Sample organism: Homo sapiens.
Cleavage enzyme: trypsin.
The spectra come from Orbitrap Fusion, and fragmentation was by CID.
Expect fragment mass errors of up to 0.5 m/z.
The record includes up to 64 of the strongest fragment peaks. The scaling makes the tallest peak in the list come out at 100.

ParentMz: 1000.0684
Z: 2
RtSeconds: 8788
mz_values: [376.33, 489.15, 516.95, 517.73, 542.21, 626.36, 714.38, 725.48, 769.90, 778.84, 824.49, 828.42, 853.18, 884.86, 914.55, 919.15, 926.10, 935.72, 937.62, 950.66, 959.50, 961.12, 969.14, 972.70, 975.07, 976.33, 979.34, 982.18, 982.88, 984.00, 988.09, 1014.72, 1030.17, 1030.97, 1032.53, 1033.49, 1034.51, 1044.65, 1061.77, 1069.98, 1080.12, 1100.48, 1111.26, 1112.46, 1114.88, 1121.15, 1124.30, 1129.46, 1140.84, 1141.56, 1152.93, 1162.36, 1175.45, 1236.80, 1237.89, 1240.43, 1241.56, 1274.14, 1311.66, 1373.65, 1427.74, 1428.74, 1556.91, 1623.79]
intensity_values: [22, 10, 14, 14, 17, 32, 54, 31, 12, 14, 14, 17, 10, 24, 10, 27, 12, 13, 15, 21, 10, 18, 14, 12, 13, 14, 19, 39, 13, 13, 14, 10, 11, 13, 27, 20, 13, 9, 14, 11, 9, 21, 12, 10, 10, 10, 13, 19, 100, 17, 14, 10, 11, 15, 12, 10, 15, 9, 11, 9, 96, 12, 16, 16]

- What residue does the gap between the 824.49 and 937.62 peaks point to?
  A gap of 113.13 fits leucine or isoleucine (L/I), residue mass 113.08.

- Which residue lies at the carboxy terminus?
  K = lysine.

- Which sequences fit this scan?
  TELVEPTEYLVVHLK(tmt)
How sure: 99%

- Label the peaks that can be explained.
  376.33 = y1 | 626.36 = y3 | 714.38 = y10++ | 725.48 = y4 | 824.49 = y5 | 828.42 = y12++ | 937.62 = y6 | 1175.45 = b10 | 1373.65 = b12 | 1427.74 = y10 | 1428.74 = y10 13C | 1556.91 = y11 | 1623.79 = b14